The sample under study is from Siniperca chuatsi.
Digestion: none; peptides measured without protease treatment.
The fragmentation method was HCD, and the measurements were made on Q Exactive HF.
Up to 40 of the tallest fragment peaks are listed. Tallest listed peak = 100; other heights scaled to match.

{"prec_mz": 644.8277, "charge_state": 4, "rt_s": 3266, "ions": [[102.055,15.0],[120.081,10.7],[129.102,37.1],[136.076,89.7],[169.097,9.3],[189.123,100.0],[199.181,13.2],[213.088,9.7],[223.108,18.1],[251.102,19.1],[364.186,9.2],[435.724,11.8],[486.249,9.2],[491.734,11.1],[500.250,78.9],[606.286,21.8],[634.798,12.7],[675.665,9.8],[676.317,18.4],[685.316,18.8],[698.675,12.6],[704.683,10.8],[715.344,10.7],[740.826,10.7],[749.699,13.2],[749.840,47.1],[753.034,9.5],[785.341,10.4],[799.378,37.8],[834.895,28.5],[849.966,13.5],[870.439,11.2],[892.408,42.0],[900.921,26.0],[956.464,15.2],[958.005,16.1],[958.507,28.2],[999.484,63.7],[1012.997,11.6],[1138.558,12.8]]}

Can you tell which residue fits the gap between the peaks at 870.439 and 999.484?
That is a gap of 129.045, so it matches glutamate (E) (residue mass 129.043).

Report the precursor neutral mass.
Computed: 2575.282 Da. Method: (m/z − 1.00728) × 4.

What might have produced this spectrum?
KQREEQAEPDGTEVADKISYLLG, confident, 99%

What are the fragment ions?
  102.055 immonium E
  120.081 b2-H2O++
  136.076 immonium Y
  189.123 y2
  213.088 int. PD
  223.108 int. SY-CO
  251.102 int. SY
  364.186 int. ISY
  435.724 b7++
  491.734 b8-NH3++
  500.250 b8++
  606.286 b10++
  634.798 b11++
  675.665 b18+++
  676.317 b12-H2O++
  685.316 b12++
  704.683 b19+++
  740.826 b13-H2O++
  749.840 b13++
  799.378 b14++
  834.895 b15++
  870.439 b7
  892.408 b16++
  956.464 b17++
  999.484 b8
  1012.997 b18++

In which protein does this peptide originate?
Fast skeletal muscle myosin heavy chain isoform 2 (G0YU49), residues 369 to 391; the same sequence is also encoded elsewhere (other genes: 5).

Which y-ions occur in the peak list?
y2.

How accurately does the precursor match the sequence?
Referenced to the computed m/z of 644.8264, the error is +2.0 ppm.